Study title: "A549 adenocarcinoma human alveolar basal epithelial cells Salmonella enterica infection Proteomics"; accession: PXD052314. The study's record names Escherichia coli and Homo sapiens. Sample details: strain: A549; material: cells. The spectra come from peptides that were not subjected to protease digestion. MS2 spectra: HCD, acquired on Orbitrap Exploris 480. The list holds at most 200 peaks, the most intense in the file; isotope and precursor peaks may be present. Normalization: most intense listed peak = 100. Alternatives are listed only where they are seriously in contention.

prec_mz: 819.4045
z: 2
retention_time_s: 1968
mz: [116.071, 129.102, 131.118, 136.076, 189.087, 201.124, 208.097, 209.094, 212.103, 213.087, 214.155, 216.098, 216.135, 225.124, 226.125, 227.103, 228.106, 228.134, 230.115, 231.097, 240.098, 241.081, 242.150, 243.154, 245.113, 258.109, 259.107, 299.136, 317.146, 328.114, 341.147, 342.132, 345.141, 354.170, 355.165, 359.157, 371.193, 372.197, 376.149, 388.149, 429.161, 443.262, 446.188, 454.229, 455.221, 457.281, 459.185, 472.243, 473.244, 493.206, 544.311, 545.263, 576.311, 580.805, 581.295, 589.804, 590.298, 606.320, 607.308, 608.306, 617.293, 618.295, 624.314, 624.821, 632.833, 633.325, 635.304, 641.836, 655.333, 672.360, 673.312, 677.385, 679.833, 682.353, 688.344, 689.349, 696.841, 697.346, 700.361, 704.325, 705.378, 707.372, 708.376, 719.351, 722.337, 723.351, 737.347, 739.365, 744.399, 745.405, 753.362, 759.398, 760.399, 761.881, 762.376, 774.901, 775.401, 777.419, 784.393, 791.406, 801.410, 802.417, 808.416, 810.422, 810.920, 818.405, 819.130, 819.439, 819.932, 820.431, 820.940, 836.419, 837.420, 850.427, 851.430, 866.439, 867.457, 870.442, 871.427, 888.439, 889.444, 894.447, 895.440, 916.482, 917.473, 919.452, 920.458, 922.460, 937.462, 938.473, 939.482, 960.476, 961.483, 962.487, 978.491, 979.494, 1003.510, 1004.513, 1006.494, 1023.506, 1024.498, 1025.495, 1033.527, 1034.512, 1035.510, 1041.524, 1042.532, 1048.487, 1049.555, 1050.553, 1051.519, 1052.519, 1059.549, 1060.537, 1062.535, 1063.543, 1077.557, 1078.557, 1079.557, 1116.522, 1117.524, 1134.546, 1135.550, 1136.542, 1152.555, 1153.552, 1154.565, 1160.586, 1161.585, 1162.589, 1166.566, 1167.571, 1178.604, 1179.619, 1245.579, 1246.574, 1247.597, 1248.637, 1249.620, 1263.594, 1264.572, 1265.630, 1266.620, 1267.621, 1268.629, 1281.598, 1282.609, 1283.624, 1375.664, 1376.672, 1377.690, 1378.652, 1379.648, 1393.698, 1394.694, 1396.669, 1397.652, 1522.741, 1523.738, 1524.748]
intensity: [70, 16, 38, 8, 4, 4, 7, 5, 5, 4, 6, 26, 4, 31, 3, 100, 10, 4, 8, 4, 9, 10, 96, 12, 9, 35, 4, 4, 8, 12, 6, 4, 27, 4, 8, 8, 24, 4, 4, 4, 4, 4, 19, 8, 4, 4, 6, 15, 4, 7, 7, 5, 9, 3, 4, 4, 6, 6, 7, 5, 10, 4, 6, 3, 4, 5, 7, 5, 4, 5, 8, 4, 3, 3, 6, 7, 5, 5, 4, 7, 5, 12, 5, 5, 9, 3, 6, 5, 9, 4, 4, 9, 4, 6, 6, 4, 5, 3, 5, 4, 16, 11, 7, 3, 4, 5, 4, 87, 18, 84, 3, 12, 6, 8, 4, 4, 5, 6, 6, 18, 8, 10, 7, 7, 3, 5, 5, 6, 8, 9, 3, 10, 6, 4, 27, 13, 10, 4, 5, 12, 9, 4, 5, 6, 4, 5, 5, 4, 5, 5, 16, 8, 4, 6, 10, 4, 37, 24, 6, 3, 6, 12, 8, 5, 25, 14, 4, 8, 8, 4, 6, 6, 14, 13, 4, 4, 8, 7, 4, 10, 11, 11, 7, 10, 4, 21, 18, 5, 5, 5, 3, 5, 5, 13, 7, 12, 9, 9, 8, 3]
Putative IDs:
- LQETYSKQVTSQEP | 0.99
Modified residues: none; Elemental formula: C70H112N18O27; Precursor mass error: +0.0 ppm; Intensity explained: 51%; Cleavages seen: 12 of 13; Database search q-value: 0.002; Protein: Ubiquitin-conjugating enzyme E2 C (UBE2C, O00762); Species: Homo sapiens
Identified fragments: y1 116.071, Imm-Y 136.076, internal-TS 189.087, internal-VT 201.124, internal-ET-H2O 213.087, a2 214.155, internal-SQ 216.098, internal-SK 216.135, b2-NH3 225.124, b2-NH3 isotope 226.125, y2-H2O 227.103, y2-H2O isotope 228.106, internal-QV 228.134, internal-QE-CO 230.115, internal-ET 231.097, internal-QE-H2O 240.098, b2 242.150, b2 isotope 243.154, y2 245.113, internal-QE 258.109, internal-TSQ-H2O 299.136, internal-TSQ 317.146, internal-QET-H2O 341.147, internal-SQE 345.141, b3-NH3 354.170, y3-H2O 355.165, internal-QET 359.157, b3 371.193, b3 isotope 372.197, internal-SKQV 443.262, internal-TSQE 446.188, b4-H2O 454.229, b4-NH3 455.221, internal-KQVT 457.281, b4 472.243, b4 isotope 473.244, b10-H2O++ 580.805, b10-NH3++ 581.295, b10++ 589.804, a5 607.308, a5 isotope 608.306, b5-H2O 617.293, b5-H2O isotope 618.295, b11-H2O++ 624.314, b11-H2O++ isotope 624.821, b11++ 633.325, b5 635.304, b12-H2O++ 688.344, b12++ 697.346, b6-H2O 704.325, b6 722.337, b13-NH3++ 753.362, b13++ 761.881, b13++ isotope 762.376, b7 850.427, b7 isotope 851.430, y8 916.482, b8-H2O 960.476, b8-H2O isotope 961.483, b8-H2O 2nd isotope 962.487, b8 978.491, b8 isotope 979.494, y9 1003.510, y9 isotope 1004.513, b9-H2O 1059.549, b9-NH3 1060.537, b9 1077.557, b9 isotope 1078.557, b9 2nd isotope 1079.557, b10-H2O 1160.586, b10-NH3 1161.585, b10-NH3 isotope 1162.589, y10 1166.566, y10 isotope 1167.571, b10 1178.604, y11-H2O 1249.620, b11 1265.630, y11 1267.621, y11 isotope 1268.629, b12-NH3 1376.672, y12-H2O 1378.652, y12-H2O isotope 1379.648, b12 1393.698, b12 isotope 1394.694, y12 1396.669, b13 1522.741, b13 isotope 1523.738, b13 2nd isotope 1524.748